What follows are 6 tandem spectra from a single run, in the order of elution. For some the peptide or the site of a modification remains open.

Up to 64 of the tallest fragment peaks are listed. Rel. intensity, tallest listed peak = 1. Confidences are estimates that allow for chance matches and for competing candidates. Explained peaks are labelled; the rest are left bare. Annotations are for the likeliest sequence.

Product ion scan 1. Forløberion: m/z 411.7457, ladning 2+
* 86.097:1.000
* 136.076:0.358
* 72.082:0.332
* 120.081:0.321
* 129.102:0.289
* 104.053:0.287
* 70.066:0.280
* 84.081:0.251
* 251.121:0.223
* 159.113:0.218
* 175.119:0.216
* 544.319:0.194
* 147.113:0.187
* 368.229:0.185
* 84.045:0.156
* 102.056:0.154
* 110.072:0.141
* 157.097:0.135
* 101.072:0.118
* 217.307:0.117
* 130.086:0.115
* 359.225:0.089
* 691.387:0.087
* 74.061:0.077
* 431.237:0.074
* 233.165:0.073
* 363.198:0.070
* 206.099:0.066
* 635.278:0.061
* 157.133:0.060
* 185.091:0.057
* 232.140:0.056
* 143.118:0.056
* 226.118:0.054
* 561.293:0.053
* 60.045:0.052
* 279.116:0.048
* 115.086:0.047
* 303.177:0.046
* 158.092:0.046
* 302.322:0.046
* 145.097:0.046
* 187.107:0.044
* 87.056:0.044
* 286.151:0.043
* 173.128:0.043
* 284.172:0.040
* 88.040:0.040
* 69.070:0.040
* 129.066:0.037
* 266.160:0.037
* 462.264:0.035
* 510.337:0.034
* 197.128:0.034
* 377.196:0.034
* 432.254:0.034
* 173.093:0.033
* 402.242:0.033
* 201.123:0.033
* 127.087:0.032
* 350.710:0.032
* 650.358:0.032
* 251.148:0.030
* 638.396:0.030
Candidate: unassigned

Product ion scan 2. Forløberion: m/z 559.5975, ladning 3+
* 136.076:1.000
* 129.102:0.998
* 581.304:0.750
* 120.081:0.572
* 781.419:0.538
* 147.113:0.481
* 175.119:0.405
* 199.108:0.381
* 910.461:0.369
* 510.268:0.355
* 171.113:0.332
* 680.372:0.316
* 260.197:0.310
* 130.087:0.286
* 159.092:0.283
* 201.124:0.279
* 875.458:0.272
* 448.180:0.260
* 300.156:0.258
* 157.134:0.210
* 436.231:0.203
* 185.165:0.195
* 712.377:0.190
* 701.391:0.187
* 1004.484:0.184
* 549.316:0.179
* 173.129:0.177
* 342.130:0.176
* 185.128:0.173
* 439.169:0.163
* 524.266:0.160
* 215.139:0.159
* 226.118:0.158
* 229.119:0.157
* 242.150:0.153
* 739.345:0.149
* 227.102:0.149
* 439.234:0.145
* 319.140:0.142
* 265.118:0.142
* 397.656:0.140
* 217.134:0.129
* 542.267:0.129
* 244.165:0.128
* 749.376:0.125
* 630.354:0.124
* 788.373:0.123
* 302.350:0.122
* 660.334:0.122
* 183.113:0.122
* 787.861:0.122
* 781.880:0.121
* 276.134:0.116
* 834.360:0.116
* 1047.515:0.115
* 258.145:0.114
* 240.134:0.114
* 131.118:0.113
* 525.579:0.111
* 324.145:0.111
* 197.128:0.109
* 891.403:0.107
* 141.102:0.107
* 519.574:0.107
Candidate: unknown

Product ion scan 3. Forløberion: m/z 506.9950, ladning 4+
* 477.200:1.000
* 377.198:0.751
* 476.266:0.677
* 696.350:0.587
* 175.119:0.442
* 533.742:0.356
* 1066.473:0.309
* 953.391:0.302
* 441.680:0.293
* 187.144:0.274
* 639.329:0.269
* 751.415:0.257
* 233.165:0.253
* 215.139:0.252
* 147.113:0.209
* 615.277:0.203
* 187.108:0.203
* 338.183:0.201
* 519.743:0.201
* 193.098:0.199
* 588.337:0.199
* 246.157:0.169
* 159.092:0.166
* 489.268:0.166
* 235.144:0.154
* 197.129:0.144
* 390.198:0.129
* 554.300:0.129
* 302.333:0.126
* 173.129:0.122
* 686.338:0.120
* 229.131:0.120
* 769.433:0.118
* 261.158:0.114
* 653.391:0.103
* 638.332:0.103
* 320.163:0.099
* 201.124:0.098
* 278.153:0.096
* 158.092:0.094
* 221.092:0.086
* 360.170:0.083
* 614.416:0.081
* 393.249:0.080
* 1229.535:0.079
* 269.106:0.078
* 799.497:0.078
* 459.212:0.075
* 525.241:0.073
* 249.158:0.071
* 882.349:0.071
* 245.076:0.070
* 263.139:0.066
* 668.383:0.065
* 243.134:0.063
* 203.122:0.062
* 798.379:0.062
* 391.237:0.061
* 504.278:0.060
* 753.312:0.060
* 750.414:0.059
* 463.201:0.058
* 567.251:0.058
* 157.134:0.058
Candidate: no confident match

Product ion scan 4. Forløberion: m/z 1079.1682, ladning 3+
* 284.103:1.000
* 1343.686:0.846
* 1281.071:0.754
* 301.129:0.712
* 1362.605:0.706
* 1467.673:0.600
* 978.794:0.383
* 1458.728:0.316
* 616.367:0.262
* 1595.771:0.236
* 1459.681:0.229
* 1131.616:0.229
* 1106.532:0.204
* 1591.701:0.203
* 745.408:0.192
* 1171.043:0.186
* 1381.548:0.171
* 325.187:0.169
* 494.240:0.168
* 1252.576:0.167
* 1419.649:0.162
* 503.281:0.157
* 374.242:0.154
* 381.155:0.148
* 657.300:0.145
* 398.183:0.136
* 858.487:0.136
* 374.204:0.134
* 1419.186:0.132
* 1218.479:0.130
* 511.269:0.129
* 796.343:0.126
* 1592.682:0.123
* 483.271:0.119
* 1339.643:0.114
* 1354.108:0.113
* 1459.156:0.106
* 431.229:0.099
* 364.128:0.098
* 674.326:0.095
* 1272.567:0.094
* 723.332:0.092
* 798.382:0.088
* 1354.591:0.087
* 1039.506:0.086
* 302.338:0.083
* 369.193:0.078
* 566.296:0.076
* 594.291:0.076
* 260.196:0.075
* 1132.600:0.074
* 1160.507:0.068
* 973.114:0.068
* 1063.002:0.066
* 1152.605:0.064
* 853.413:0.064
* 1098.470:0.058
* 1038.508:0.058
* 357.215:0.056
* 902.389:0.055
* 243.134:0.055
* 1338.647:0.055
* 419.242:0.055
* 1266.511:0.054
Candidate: none found

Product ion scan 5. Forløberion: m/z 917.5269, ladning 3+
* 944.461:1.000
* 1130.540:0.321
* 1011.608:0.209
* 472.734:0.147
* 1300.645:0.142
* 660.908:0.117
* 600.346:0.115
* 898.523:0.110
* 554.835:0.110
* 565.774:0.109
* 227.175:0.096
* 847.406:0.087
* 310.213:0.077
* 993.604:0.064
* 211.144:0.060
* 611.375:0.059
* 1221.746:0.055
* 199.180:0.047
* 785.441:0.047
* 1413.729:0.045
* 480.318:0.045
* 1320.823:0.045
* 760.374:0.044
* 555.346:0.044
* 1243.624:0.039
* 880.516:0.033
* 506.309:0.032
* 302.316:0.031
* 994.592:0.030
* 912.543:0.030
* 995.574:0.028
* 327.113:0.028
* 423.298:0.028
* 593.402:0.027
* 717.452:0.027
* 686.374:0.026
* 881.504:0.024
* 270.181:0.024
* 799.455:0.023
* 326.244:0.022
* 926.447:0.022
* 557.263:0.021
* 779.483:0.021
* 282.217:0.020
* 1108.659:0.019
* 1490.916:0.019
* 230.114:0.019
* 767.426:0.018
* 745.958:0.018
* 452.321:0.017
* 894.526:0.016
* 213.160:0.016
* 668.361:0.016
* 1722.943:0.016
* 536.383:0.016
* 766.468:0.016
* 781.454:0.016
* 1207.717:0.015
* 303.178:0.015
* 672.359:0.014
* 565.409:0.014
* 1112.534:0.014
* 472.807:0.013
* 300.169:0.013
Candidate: unidentified

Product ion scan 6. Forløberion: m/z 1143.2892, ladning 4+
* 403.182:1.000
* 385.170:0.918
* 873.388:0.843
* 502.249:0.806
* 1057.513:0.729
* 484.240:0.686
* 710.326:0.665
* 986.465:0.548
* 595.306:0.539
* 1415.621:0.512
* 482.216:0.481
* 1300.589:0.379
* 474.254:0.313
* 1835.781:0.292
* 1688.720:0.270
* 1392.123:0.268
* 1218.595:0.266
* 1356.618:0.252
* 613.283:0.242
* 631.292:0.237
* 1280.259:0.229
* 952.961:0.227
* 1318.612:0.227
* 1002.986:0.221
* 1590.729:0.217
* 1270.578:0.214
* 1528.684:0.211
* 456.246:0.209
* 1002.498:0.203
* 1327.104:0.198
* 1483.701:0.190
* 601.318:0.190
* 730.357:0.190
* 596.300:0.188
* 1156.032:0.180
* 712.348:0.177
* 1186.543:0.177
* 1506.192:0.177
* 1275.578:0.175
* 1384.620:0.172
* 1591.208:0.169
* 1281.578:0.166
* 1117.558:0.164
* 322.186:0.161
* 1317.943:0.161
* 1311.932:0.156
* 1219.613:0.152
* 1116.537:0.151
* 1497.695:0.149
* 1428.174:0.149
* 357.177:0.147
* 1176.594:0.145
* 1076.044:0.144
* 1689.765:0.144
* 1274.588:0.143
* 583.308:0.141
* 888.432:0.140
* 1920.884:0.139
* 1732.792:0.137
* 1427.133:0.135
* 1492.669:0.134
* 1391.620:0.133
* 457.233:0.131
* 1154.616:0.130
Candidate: not identified

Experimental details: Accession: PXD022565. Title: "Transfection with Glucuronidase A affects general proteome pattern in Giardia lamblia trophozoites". Organism of origin: Giardia duodenalis assemblage B. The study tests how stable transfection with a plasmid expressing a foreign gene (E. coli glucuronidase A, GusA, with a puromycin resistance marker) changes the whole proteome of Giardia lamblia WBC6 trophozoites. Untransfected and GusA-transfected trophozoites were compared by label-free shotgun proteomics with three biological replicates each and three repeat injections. The protein sample was treated with trypsin for digestion. Instrument = Q Exactive HF; fragmentation = HCD.